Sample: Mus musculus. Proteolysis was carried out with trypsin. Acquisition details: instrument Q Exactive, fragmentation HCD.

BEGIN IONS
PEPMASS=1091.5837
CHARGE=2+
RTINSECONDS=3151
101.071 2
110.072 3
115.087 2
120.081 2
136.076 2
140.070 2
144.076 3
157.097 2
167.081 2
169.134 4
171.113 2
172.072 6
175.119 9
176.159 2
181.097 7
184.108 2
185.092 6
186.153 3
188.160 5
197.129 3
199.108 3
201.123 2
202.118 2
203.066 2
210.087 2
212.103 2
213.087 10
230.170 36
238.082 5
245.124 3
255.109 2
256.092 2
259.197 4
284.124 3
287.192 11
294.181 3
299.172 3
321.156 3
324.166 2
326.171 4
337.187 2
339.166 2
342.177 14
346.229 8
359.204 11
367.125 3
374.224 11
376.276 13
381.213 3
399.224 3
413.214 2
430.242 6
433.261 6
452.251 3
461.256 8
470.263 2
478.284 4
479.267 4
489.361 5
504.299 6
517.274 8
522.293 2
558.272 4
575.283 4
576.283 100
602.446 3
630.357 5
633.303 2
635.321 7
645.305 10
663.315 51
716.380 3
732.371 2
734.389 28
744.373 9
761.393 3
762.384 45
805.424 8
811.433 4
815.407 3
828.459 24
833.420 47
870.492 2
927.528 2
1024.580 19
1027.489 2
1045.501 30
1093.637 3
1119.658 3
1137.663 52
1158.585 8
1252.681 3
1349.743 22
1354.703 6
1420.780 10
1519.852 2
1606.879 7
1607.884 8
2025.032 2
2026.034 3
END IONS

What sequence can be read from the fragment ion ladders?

Precursor neutral mass is 2181.153 Da (m/z 1091.5837, charge state 2+).

y series, read from the C-terminus, starting from water plus a proton (19.018):
y1 175.119: +156.101 = R
y3 359.204: +184.085 = a mass that would fit P + S
y4 430.242: +71.038 = A
y5 517.274: +87.032 = S
y6 630.357: +113.083 = L/I
y8 828.459: +198.102 = a mass that would fit P + T
y9 927.528: +99.069 = V
y10 1024.580: +97.052 = P
y11 1137.663: +113.083 = L/I
y12 1252.681: +115.018 = D
y13 1349.743: +97.062 = P
y14 1420.780: +71.037 = A
y15 1519.852: +99.072 = V
y16 1606.879: +87.027 = S
Taking the last y ion from MH+ leaves 575.28 = a mass that would fit C(+57.02) + W, after taking off the terminal +229.16

From a start of one proton (1.007), the b ions read from the N-terminal end:
b1 287.192: +286.185 = G with the terminal +229.16
b2 374.224: +87.032 = S
b3 461.256: +87.032 = S
b4 576.283: +115.027 = D
b5 663.315: +87.032 = S
b6 762.384: +99.069 = V
b7 833.420: +71.036 = A
b9 1045.501: +212.081 = a mass that would fit D + P
b10 1158.585: +113.084 = L/I
b12 1354.703: +196.118 = a mass that would fit P + V

Together the steps give (+229.16)-GSSDSVAPDLPV[198.102 Da]LSA[184.085 Da]R, with each open stretch written as its mass. Each L may be isoleucine.

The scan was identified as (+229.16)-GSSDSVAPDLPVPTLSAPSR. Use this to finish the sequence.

The gap of 198.102 is PT, calculated 198.100.
The gap of 184.085 is PS, calculated 184.085.
Calculated mass 2181.148 Da; observed 2181.153 Da.

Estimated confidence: very high
Fragment ions: {"175.12": "y1 +R", "359.20": "y3 +PS", "430.24": "y4 +A", "517.27": "y5 +S", "630.36": "y6 +L", "828.46": "y8 +PT", "927.53": "y9 +V", "1024.58": "y10 +P", "1137.66": "y11 +L", "1252.68": "y12 +D", "1349.74": "y13 +P", "1420.78": "y14 +A", "1519.85": "y15 +V", "1606.88": "y16 +S", "287.19": "b1 +(+229.16)-G", "374.22": "b2 +S", "461.26": "b3 +S", "576.28": "b4 +D", "663.32": "b5 +S", "762.38": "b6 +V", "833.42": "b7 +A", "1045.50": "b9 +PD", "1158.59": "b10 +L", "1354.70": "b12 +PV", "245.12": "y2-NH3", "342.18": "y3-NH3", "413.21": "y4-NH3", "811.43": "y8-NH3", "1119.66": "y11-H2O", "558.27": "b4-H2O", "645.31": "b5-H2O", "744.37": "b6-H2O", "815.41": "b7-H2O", "1027.49": "b9-H2O", "259.20": "a1", "346.23": "a2", "433.26": "a3", "635.32": "a5", "734.39": "a6", "805.42": "a7", "157.10": "internal PS-CO", "167.08": "internal PS-H2O", "169.13": "internal PV-CO", "171.11": "internal VA", "181.10": "internal PT-H2O", "185.09": "internal PS", "197.13": "internal PV", "199.11": "internal PT", "201.12": "internal LS", "203.07": "internal SD", "213.09": "internal PD", "284.12": "internal APD", "294.18": "internal PVP", "326.17": "internal PDL", "399.22": "internal PTLS", "470.26": "internal PTLSA", "522.29": "internal PDLPV", "230.17": "tag ion", "1607.88": "y16 M+1"}